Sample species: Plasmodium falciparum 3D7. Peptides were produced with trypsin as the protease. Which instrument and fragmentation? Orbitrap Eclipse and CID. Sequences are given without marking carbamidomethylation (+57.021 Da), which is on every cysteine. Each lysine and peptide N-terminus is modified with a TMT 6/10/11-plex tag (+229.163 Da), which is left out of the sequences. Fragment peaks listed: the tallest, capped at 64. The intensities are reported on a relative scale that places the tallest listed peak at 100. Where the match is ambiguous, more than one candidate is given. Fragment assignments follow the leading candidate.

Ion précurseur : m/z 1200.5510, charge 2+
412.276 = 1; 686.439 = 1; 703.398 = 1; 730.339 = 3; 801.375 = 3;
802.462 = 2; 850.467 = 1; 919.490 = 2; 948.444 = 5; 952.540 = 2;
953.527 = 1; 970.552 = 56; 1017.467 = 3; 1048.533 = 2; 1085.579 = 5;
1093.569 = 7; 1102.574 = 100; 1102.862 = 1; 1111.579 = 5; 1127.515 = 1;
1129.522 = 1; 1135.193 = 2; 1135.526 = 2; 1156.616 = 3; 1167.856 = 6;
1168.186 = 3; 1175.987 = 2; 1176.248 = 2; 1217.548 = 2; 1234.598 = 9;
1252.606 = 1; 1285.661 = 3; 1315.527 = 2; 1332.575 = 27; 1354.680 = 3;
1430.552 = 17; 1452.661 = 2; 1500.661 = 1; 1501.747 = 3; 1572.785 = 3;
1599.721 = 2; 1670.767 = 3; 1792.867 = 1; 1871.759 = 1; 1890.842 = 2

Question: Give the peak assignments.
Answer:
ion	m/z
y6	802.462
y8	970.552
y9	1085.579
y10	1156.616
y11	1285.661
y12	1452.661
y13	1599.721
y14	1670.767
y16	1890.842
b4	730.339
b5	801.375
b6	948.444
b9	1315.527
b10	1430.552
b14	1871.759
y8-NH3	953.527
y12-H3PO4	1354.680
y13-H3PO4	1501.747
y14-H3PO4	1572.785
y16-H3PO4	1792.867
b2-H3PO4	412.276
b5-H3PO4	703.398
b6-H3PO4	850.467
b7-H3PO4	1017.467
b9-H3PO4	1217.548
b10-H3PO4	1332.575
b12-H3PO4	1500.661

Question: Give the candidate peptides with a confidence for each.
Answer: {"S(+79.97)LGYAFS(+79.97)EADPACIQLIR": "very high, 99%"}

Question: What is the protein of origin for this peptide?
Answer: Phospholipid-transporting ATPase (PF3D7_1219600, Q8I5L4), residues 1532 to 1549.

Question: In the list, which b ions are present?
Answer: b4, b5, b6, b9, b10 and b14.

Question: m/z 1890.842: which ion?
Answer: Identity of m/z 1890.842: y16 - the last 16 residues (GYAFSEADPACIQLIR), charge 1+.